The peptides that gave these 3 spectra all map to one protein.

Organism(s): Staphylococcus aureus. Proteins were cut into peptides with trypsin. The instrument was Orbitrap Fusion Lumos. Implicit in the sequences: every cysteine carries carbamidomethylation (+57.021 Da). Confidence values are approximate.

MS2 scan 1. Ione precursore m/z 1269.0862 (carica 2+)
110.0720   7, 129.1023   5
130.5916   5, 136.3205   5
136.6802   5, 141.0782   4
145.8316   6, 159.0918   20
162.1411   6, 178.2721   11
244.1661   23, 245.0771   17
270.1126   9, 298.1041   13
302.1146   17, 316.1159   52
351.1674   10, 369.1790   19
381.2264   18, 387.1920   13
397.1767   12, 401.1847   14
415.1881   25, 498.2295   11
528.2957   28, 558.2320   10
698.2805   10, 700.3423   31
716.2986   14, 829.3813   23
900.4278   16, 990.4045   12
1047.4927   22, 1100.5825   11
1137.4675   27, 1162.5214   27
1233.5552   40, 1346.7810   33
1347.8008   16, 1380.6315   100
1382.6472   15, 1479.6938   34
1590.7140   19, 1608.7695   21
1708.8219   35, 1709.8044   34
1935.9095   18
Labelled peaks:
* 244.1661 = y(2) +PK
* 381.2264 = y(3) +H
* 528.2957 = y(4) +F
* 700.3423 = y(6) +GD
* 900.4278 = y(8) +AE
* 1047.4927 = y(9) +F
* 1162.5214 = y(10) +D
* 1233.5552 = y(11) +A
* 1380.6315 = y(12) +F
* 1479.6938 = y(13) +V
* 1708.8219 = y(15) +TQ
* 245.0771 = b(2) +ED
* 316.1159 = b(3) +A
* 415.1881 = b(4) +V
* 716.2986 = b(6) +WD
* 829.3813 = b(7) +L
* 129.1023 = y(1)-H2O
* 1590.7140 = y(14)-NH3
* 298.1041 = b(3)-H2O
* 397.1767 = b(4)-H2O
* 698.2805 = b(6)-H2O
* 387.1920 = a(4)
* 302.1146 = int WD
* 401.1847 = int VWD
* 110.0720 = H immonium
* 159.0918 = W immonium
Proposed peptide: EDAVWDLTQVFADFAEGDFHPK (0.99)

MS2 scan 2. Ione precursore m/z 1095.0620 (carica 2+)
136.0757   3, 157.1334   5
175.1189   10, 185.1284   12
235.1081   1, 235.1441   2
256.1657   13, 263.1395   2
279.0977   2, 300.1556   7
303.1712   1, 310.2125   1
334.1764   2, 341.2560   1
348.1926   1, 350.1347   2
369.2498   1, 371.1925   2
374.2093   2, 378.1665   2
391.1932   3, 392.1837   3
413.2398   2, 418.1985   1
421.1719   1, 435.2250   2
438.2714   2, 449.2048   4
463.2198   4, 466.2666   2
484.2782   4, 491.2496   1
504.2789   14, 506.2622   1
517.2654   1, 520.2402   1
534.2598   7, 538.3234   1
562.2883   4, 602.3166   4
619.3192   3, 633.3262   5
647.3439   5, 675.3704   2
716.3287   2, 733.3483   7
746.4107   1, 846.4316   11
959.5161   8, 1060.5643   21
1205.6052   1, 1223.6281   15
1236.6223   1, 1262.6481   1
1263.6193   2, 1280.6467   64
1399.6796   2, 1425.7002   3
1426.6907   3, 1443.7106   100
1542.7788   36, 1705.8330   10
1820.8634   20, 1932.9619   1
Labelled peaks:
* 175.1189 = y(1) +R
* 391.1932 = y(3) +TD
* 504.2789 = y(4) +I
* 733.3483 = y(6) +ND
* 846.4316 = y(7) +I
* 959.5161 = y(8) +I
* 1060.5643 = y(9) +T
* 1223.6281 = y(10) +Y
* 1280.6467 = y(11) +G
* 1443.7106 = y(12) +Y
* 1542.7788 = y(13) +V
* 1705.8330 = y(14) +Y
* 1820.8634 = y(15) +D
* 185.1284 = b(2) +AL
* 256.1657 = b(3) +A
* 369.2498 = b(4) +L
* 484.2782 = b(5) +D
* 647.3439 = b(6) +Y
* 746.4107 = b(7) +V
* 1262.6481 = y(11)-H2O
* 1263.6193 = y(11)-NH3
* 1425.7002 = y(12)-H2O
* 1426.6907 = y(12)-NH3
* 466.2666 = b(5)-H2O
* 157.1334 = a(2)
* 341.2560 = a(4)
* 235.1441 = int YV-CO
* 263.1395 = int YV
* 279.0977 = int DY
* 300.1556 = int ALD
* 378.1665 = int DYV
* 392.1837 = int LDY
* 413.2398 = int LALD
* 435.2250 = int GYTI
* 463.2198 = int ALDY
* 491.2496 = int LDYV
* 136.0757 = Y immonium
Proposed peptide: ALALDYVYGYTIINDITDR (0.99)

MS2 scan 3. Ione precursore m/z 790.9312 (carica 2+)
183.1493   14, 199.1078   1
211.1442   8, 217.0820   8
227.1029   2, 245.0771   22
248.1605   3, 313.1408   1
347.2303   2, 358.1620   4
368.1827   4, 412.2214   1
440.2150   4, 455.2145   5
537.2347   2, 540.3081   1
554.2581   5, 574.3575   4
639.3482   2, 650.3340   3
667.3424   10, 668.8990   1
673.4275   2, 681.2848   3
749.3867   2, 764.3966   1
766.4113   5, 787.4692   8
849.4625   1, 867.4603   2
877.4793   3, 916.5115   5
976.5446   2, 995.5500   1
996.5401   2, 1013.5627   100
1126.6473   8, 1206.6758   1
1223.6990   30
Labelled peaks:
* 248.1605 = y(2) +TK
* 347.2303 = y(3) +V
* 574.3575 = y(5) +NI
* 673.4275 = y(6) +V
* 787.4692 = y(7) +N
* 916.5115 = y(8) +E
* 1013.5627 = y(9) +P
* 1126.6473 = y(10) +L
* 1223.6990 = y(11) +P
* 668.8990 = y(12)++ +L
* 245.0771 = b(2) +DE
* 358.1620 = b(3) +L
* 455.2145 = b(4) +P
* 995.5500 = y(9)-H2O
* 996.5401 = y(9)-NH3
* 1206.6758 = y(11)-NH3
* 217.0820 = a(2)
* 183.1493 = int LP-CO
* 199.1078 = int PE-CO
* 211.1442 = int LP
* 227.1029 = int PE
* 440.2150 = int PENV
* 554.2581 = int PENVN
* 667.3424 = int PENVNI
Proposed peptide: DELPLPENVNIVTK (0.99)

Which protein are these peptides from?
Uncharacterized protein SAV0968 (SAV0968, Q99VC2).

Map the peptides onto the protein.
EDAVWDLTQVFADFAEGDFHPK (21-42), ALALDYVYGYTIINDITDR (163-181), DELPLPENVNIVTK (210-223).

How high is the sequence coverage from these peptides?
18% of the protein: 55 of 300 residues.